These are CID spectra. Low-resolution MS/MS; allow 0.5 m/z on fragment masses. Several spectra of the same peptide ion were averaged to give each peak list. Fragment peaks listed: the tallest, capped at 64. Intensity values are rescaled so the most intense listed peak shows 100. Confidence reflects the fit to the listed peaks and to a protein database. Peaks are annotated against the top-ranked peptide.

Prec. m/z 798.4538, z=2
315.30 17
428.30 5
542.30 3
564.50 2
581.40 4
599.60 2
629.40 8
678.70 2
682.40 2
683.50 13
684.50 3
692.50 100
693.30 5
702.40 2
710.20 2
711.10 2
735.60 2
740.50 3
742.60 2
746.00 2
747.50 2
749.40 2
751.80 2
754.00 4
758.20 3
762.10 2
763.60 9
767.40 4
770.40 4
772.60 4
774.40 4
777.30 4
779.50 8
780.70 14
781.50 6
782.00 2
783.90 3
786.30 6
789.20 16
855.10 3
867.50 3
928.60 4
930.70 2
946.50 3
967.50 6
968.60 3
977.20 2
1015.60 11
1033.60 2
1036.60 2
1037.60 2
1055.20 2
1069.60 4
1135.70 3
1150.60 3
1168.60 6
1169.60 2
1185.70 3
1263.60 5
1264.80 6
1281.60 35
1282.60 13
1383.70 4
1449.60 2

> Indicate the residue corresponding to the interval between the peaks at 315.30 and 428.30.
Observed difference: 113.00. Matching residue: leucine or isoleucine (L/I). Residue mass: 113.08.

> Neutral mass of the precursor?
1594.893 Da = 2 × (m/z − 1.00728).

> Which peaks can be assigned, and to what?
315.30: y3; 428.30: y4; 542.30: y5; 629.40: y6; 742.60: y7; 928.60: y9; 1015.60: y10; 1185.70: y12; 1383.70: y14; 692.50: y14++; 581.40: b6; 967.50: b10; 1281.60: b13; 683.50: y14-H2O++; 779.50: b8-H2O; 1036.60: b11-H2O; 1150.60: b12-H2O; 1263.60: b13-H2O; 1264.80: b13-NH3; 789.20: precursor-H2O++; 968.60: b10 isotope; 1282.60: b13 isotope

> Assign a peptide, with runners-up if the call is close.
VLPTGISEGLSNIPAK
Chance of being right: 99%

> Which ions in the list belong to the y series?
y3, y4, y5, y6, y7, y9, y10, y12 and y14.

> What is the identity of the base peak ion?
m/z 692.50 represents y14++, namely the last 14 residues (PTGISEGLSNIPAK), charge 2+.

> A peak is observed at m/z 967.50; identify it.
The signal at m/z 967.50 is annotated b10: the first 10 residues (VLPTGISEGL), charge 1+.